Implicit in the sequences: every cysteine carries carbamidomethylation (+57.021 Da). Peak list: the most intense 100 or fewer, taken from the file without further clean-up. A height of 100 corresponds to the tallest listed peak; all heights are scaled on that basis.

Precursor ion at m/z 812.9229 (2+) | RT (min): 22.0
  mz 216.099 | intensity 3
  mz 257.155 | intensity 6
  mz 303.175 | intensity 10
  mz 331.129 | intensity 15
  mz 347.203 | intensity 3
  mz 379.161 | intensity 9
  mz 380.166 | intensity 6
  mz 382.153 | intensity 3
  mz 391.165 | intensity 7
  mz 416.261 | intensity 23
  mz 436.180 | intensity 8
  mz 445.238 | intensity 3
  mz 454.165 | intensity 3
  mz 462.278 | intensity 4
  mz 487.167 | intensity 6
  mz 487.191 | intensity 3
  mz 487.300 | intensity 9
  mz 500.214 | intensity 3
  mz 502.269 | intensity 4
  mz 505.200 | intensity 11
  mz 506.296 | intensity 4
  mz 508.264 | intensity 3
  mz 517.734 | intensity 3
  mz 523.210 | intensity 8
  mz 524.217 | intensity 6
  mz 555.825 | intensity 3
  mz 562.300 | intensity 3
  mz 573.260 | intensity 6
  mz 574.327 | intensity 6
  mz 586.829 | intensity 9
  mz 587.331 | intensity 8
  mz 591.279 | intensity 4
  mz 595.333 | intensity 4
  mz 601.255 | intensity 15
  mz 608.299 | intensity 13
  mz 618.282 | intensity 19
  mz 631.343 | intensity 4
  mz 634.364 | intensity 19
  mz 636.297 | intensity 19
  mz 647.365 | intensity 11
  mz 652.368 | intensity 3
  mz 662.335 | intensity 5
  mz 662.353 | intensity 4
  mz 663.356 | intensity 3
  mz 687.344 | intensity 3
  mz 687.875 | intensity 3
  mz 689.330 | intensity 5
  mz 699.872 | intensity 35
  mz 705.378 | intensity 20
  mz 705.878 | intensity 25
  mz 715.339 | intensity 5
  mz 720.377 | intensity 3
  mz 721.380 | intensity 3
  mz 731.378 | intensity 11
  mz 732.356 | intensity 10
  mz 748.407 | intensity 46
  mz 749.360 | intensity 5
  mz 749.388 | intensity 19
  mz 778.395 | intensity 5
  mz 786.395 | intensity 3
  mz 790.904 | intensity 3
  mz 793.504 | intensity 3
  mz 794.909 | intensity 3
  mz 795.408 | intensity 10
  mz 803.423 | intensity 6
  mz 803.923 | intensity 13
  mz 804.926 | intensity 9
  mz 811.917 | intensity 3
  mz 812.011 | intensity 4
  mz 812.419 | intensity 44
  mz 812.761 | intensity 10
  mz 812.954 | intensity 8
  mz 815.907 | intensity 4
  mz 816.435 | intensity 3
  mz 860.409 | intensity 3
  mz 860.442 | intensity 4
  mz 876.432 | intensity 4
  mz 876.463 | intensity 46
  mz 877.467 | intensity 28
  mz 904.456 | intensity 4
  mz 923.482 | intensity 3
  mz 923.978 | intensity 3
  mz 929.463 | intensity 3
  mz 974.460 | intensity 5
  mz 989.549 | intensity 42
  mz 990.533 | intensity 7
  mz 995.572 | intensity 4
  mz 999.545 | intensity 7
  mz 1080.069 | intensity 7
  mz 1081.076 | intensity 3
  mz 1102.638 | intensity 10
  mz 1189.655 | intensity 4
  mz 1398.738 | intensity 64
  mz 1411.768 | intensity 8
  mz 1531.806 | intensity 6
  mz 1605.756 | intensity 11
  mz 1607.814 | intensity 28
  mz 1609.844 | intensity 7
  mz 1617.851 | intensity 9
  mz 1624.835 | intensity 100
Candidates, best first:
1) TNYGSLLQNFALQR [99%]
Modifications: none
Error: -3.5 ppm
Intensity explained: 52%
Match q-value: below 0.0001
Measured neutral mass: 1623.831 Da
Stretches of unproven order: T1-N2, Q13-R14
Peak labels:
  216.099 b2
  303.175 y2
  379.161 b3
  416.261 y3
  436.180 b4
  487.300 y4
  505.200 b5-H2O
  523.210 b5
  524.217 b5 iso1
  586.829 y10-NH3^2
  587.331 y10-NH3^2 iso1
  595.333 y10^2
  608.299 a6
  618.282 b6-H2O
  634.364 y5
  636.297 b6
  705.378 y12^2
  705.878 y12^2 iso1
  731.378 b7-H2O
  732.356 b7-NH3
  748.407 y6
  749.388 b7
  803.923 parent-H2O^2
  860.409 b8-NH3
  876.463 y7
  877.467 y7 iso1
  974.460 b9-NH3
  989.549 y8
  1102.638 y9
  1189.655 y10
  1624.835 parent

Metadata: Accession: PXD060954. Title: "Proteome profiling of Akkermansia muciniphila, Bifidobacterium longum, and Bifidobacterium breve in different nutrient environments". Sample origin: Akkermansia muciniphila ATCC BAA-835. Experimental condition: strain: ATCC BAA-835; treatment: monoculture; medium: BHI base medium; material: cell pellet; time: 24 h. The enzyme used for digestion was trypsin. Spectra from timsTOF Pro.